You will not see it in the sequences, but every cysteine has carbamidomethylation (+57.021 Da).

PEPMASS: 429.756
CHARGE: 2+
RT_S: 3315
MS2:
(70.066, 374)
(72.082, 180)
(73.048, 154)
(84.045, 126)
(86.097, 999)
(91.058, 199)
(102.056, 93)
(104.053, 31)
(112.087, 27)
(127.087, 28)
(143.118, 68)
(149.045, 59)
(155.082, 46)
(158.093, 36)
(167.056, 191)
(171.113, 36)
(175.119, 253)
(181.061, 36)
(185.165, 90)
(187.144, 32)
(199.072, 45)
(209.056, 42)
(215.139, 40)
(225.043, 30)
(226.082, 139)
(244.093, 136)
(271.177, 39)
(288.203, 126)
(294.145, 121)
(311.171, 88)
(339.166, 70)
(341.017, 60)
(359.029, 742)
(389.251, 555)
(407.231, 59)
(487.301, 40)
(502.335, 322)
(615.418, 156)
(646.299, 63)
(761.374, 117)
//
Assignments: y1 at 175.119, y2 at 288.203, y3 at 389.251, y4 at 502.335, y5 at 615.418, b2 at 244.093, y1-NH3 at 158.093, y2-NH3 at 271.177, b2-H2O at 226.082, b3-H2O at 339.166, a1 at 102.056, int. LT-CO at 187.144, int. LT at 215.139, immonium E-H2O at 84.045, immonium L/I at 86.097, immonium R-NH3 at 112.087
Assignment: ENLLTLR
How sure: secure, 99%
Formula: C37H67N11O12 | Bond coverage: 5 of 6 | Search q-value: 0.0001 | Protein: Amidase (Pden_2671, A1B5G4) | Residues: 387-393 | Organism: Paracoccus denitrificans | Residues the ladder does not order: E1-N2

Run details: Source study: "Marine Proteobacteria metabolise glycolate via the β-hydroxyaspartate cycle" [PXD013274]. The sample was taken from Paracoccus denitrificans PD1222. Experimental condition: strain: PD1222; material: cells; time: mid-exponential phase; extract: SDS lysate, tryptic peptides (SP3). Protein digestion was performed with trypsin. Instrument used: Q Exactive.